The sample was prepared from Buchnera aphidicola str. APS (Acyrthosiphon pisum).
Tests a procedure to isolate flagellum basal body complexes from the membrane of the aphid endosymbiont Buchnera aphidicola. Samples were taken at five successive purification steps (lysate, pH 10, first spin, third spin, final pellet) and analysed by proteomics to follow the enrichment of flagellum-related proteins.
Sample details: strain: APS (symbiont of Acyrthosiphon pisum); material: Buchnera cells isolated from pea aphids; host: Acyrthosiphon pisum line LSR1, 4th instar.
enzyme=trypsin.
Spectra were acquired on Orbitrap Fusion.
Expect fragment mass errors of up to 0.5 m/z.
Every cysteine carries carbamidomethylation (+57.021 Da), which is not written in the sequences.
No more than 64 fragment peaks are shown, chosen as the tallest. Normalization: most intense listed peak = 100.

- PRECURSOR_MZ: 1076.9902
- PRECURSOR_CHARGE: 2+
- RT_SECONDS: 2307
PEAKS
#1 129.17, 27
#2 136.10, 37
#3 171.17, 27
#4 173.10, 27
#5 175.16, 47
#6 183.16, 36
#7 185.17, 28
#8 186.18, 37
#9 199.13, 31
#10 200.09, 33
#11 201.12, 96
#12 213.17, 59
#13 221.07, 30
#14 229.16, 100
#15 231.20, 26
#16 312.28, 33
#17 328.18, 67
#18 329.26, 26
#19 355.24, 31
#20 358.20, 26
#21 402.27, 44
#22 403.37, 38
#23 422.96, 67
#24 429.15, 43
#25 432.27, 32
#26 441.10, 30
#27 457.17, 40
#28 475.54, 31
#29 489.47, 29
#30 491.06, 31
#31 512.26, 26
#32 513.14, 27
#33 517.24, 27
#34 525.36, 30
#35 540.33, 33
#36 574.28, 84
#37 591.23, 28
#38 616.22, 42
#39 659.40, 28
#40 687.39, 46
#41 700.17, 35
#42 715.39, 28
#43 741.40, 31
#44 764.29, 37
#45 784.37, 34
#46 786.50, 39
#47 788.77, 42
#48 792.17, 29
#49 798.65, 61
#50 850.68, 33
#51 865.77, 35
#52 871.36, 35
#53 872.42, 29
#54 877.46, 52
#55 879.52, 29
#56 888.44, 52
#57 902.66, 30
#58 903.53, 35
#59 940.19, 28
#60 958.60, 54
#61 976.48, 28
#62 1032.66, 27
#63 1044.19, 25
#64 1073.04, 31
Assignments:
- 175.16: y1+
- 402.27: y3+
- 517.24: y4+
- 574.28: y5+
- 687.39: y6+
- 786.50: y7+
- 958.60: y9+
- 798.65: y14++
- 229.16: b2+
- 328.18: b3+
- 457.17: b4+
- 540.33: b5-H2O+
- 201.12: a2+
- 136.10: Y immonium
Candidate peptides:
* VEVETPDDYM[Oxidation]GDVIGDLNR [99%]
Modifications: oxidation on M10
Elemental formula: C90H141N23O36S
Intensity explained: 32%
Cleavages seen: 11 of 18
From protein: Elongation factor G (fusA, P57593)